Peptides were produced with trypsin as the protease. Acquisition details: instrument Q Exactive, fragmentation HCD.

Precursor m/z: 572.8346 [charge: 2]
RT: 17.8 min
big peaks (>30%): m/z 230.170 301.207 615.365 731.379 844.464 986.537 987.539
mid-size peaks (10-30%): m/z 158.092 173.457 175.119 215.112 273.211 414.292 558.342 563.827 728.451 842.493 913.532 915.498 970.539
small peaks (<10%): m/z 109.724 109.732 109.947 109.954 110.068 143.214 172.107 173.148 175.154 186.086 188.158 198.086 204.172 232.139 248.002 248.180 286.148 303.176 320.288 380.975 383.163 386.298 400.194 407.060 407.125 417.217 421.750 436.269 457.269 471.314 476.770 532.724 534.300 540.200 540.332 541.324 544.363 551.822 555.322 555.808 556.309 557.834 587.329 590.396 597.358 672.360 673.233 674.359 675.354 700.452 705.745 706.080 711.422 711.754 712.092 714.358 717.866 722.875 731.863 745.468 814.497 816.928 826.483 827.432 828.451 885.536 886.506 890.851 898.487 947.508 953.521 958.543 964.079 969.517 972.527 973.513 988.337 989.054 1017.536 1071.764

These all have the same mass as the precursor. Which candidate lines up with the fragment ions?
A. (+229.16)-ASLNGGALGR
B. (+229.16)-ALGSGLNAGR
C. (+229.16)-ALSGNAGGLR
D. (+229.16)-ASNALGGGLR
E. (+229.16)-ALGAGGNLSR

Answer: B ((+229.16)-ALGSGLNAGR).

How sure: 99%
Assigned peaks: 175.12 = y_1, 232.14 = y_2, 303.18 = y_3, 417.22 = y_4, 587.33 = y_6, 674.36 = y_7, 731.38 = y_8, 844.46 = y_9, 301.21 = b_1, 414.29 = b_2, 471.31 = b_3, 558.34 = b_4, 615.37 = b_5, 728.45 = b_6, 842.49 = b_7, 913.53 = b_8, 970.54 = b_9, 158.09 = y_1-17, 215.11 = y_2-17, 286.15 = y_3-17, 400.19 = y_4-17, 714.36 = y_8-17, 827.43 = y_9-17, 540.33 = b_4-18, 597.36 = b_5-18, 953.52 = b_9-17, 273.21 = a_1, 386.30 = a_2, 700.45 = a_6, 814.50 = a_7, 885.54 = a_8, 563.83 = precursor-18^2, 186.09 = int. NA, 230.17 = cleaved tag